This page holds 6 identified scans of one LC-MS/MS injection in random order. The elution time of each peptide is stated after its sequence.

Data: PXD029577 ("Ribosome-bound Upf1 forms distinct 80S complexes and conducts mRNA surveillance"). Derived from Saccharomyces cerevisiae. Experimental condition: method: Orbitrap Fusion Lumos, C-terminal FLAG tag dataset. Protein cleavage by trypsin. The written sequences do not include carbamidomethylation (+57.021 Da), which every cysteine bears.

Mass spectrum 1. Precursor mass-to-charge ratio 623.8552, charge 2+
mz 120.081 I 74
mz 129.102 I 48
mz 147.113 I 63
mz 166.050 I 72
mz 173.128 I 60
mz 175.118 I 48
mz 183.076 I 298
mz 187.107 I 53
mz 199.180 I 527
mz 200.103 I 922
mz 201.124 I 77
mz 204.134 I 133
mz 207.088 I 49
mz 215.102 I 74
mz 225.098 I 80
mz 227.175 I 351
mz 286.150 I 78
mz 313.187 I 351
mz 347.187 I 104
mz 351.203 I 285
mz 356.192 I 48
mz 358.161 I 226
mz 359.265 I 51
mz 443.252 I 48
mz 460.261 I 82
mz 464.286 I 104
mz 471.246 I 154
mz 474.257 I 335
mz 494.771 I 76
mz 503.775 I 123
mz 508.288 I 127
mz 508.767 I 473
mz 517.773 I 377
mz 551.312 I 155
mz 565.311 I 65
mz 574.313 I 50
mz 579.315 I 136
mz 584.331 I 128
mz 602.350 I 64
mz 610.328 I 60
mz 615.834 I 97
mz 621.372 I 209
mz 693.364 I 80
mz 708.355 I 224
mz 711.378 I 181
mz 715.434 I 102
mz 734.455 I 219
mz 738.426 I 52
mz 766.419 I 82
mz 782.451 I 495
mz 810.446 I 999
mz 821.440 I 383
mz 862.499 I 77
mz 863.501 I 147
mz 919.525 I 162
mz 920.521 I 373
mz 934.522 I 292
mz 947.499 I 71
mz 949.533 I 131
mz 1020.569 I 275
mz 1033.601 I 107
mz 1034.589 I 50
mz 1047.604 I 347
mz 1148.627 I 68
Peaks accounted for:
| m/z | ion |
|---|---|
| 200.103 | b2 |
| 821.440 | y7 |
| 313.187 | b3 |
| 1047.604 | y9 |
| 183.076 | b2-NH3 |
| 934.522 | y8 |
| 351.203 | y3 |
| 358.161 | int IED |
| 708.355 | y6 |
| 471.246 | int LIED |
| 579.315 | y5 |
| 204.134 | y2 |
| 464.286 | y4 |
| 120.081 | F immonium |
| 147.113 | y1 |
| 187.107 | y2-NH3 |
| 129.102 | y1-H2O |
Leading candidate: AQLLIEDIFGK (near certain, 99%)
RT: 55.1 min

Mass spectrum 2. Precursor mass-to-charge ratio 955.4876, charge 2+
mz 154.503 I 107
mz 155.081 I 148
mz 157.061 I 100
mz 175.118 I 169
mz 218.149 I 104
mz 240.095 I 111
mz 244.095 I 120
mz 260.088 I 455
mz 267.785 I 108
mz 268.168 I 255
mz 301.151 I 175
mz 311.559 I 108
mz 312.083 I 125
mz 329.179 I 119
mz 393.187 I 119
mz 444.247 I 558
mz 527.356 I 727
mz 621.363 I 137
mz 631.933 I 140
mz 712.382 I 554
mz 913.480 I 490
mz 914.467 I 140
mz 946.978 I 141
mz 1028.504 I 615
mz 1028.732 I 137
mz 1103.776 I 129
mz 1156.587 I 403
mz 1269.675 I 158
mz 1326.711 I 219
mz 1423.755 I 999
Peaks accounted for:
| m/z | ion |
|---|---|
| 1423.755 | y12 |
| 1028.504 | y8 |
| 712.382 | y12++ |
| 913.480 | y7 |
| 260.088 | b3 |
| 1156.587 | y9 |
| 268.168 | int PGL |
| 1326.711 | y11 |
| 175.118 | y1 |
| 1269.675 | y10 |
| 155.081 | int PG |
| 946.978 | parent-NH3++ |
| 621.363 | y5 |
Leading candidate: SGDLNPGLKDYEVSFLR (near certain, 99%)
RT: 43.1 min

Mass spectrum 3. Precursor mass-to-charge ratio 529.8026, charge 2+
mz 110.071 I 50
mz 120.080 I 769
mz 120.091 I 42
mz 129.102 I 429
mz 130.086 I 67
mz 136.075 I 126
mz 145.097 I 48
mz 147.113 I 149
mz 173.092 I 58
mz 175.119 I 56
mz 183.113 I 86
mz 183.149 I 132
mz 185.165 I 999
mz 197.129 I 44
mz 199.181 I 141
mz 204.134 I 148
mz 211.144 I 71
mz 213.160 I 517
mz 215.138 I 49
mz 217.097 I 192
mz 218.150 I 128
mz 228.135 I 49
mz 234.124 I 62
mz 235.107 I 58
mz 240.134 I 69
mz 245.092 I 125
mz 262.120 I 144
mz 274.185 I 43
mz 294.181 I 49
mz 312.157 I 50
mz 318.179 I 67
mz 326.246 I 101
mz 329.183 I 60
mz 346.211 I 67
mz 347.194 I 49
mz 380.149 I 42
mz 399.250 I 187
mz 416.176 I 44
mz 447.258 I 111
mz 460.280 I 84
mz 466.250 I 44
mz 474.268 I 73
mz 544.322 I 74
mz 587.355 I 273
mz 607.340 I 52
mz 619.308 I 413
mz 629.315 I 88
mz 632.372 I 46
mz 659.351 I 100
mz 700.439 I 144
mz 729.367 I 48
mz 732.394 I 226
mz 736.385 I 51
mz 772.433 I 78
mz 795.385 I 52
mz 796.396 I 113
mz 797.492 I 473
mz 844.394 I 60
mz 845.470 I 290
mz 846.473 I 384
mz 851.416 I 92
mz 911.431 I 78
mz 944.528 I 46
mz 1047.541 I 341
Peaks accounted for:
| m/z | ion |
|---|---|
| 120.080 | F immonium |
| 797.492 | y8 |
| 129.102 | y1-H2O |
| 587.355 | y6 |
| 399.250 | y8++ |
| 147.113 | y1 |
| 700.439 | y7 |
| 262.120 | b2 |
| 218.150 | y2 |
| 245.092 | b2-NH3 |
| 474.268 | y5 |
| 346.211 | y4 |
| 130.086 | y1-NH3 |
| 234.124 | a2 |
| 329.183 | y4-NH3 |
| 294.181 | y6++ |
Leading candidate: FNPLLQAGAK (near certain, 99%)
RT: 33.2 min

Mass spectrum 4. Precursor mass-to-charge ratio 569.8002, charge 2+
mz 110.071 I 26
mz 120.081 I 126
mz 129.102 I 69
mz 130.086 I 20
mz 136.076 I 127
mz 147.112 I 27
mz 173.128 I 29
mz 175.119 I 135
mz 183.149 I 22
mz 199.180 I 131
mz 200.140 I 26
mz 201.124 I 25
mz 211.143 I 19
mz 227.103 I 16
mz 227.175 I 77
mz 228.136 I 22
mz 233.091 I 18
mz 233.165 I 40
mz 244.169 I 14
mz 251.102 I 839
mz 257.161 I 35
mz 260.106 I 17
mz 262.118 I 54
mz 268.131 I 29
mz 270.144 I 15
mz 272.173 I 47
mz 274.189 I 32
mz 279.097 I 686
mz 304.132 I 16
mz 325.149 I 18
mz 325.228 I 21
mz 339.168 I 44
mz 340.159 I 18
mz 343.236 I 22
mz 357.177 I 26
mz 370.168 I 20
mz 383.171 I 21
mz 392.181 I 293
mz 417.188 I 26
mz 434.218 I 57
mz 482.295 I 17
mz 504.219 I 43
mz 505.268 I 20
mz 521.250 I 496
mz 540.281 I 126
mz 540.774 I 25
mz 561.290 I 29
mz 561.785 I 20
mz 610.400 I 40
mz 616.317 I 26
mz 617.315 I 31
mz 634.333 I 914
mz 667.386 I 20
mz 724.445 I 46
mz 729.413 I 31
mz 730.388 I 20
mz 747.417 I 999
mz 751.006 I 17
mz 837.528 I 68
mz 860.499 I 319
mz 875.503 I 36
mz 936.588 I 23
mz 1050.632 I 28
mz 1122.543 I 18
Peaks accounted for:
| m/z | ion |
|---|---|
| 747.417 | y6 |
| 634.333 | y5 |
| 251.102 | a2 |
| 279.097 | b2 |
| 521.250 | y4 |
| 860.499 | y7 |
| 392.181 | b3 |
| 175.119 | y1 |
| 199.180 | int II-CO |
| 136.076 | Y immonium |
| 227.175 | int II |
| 434.218 | y3 |
| 504.219 | y4-NH3 |
| 257.161 | y2-NH3 |
| 274.189 | y2 |
| 729.413 | y6-H2O |
| 561.290 | parent-NH3++ |
| 173.128 | int LS-CO |
| 616.317 | y5-H2O |
| 417.188 | y3-NH3 |
| 201.124 | int LS |
| 505.268 | b4 |
| 730.388 | y6-NH3 |
| 260.106 | int CV |
Leading candidate: DYIILSCVR (near certain, 99%)
RT: 40.6 min

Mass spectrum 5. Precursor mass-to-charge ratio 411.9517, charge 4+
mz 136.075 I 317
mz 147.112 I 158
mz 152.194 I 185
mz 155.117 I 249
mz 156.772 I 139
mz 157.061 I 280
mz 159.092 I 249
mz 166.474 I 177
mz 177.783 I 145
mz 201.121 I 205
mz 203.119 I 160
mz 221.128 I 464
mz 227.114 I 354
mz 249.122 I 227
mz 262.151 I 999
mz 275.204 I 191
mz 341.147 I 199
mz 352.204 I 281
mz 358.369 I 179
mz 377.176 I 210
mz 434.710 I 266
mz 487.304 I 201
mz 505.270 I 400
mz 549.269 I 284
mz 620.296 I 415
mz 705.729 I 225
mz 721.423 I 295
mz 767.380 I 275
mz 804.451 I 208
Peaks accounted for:
| m/z | ion |
|---|---|
| 262.151 | y2 |
| 620.296 | y5 |
| 505.270 | y4 |
| 549.269 | b5 |
| 767.380 | y6 |
| 434.710 | y7++ |
| 377.176 | y3 |
Leading candidate: KFGTDEVTFDKDSR (near certain, 99%)
RT: 24.9 min

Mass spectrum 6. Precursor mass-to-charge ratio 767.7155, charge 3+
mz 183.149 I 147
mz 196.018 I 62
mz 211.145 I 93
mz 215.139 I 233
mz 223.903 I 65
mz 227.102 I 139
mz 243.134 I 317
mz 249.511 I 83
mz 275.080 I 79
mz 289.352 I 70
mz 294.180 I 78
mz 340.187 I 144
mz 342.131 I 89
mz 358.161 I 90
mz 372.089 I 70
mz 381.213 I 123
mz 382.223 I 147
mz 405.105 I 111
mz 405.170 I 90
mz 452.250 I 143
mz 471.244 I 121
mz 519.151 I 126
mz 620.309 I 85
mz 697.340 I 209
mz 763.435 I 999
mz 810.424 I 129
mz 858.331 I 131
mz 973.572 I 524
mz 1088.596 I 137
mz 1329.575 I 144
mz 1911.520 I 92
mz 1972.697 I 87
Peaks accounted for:
| m/z | ion |
|---|---|
| 763.435 | y7 |
| 973.572 | y9 |
| 243.134 | b2 |
| 215.139 | a2 |
| 697.340 | b6 |
| 382.223 | y7++ |
| 183.149 | int PL-CO |
| 340.187 | int PEL |
| 452.250 | y4 |
| 227.102 | int PE |
| 1088.596 | y10 |
| 810.424 | b7 |
| 519.151 | int NCED |
| 381.213 | y3 |
| 471.244 | b4 |
| 405.105 | int CED |
| 211.145 | int PL |
| 358.161 | int ELD |
| 342.131 | int DPE |
| 275.080 | int NC |
| 294.180 | y2 |
Leading candidate: IELDPELNCEDPLPTLASFK (near certain, 99%)
RT: 53.5 min